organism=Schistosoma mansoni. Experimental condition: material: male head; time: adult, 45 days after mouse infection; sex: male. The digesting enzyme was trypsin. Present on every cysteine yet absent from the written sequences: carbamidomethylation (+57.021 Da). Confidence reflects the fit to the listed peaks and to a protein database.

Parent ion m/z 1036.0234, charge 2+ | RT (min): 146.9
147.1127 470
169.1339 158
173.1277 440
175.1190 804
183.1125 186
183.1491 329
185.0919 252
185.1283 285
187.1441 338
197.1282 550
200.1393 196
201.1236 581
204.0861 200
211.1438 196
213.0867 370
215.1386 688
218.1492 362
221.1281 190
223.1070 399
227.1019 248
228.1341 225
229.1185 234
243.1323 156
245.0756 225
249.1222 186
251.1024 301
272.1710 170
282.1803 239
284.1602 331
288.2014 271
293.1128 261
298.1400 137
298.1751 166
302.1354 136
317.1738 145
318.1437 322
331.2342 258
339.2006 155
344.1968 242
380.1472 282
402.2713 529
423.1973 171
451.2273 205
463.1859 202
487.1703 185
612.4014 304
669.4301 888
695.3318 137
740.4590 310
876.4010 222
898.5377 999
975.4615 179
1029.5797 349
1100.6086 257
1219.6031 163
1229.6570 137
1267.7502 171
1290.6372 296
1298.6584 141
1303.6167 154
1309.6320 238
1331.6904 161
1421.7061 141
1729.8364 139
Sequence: ITFSYETEAMGTAGPIALAK
Match confidence: near certain
Modified residues: none; Calculated mass: 2070.0343 Da; Backbone bonds with an ion: 12 of 19; Protein: mannose-1-phosphate guanylyltransferase (A0A3Q0KDS2); Location: 78-97; Order not shown by the fragments: I1-T2, F3-T7, G11-T12, P15-I16
Assignments:
147.1127 → y1+
187.1441 → a2+
197.1282 → b2-H2O+
200.1393 → y2-H2O+
201.1236 → y2-NH3+
215.1386 → b2+
218.1492 → y2+
282.1803 → internal PIA
302.1354 → internal TEA
331.2342 → y3+
339.2006 → internal AGPI
344.1968 → b3-H2O+
380.1472 → internal SYE
402.2713 → y4+
612.4014 → y6+
669.4301 → y7+
740.4590 → y8+
898.5377 → y10+
1029.5797 → y11+
1100.6086 → y12+
1229.6570 → y13+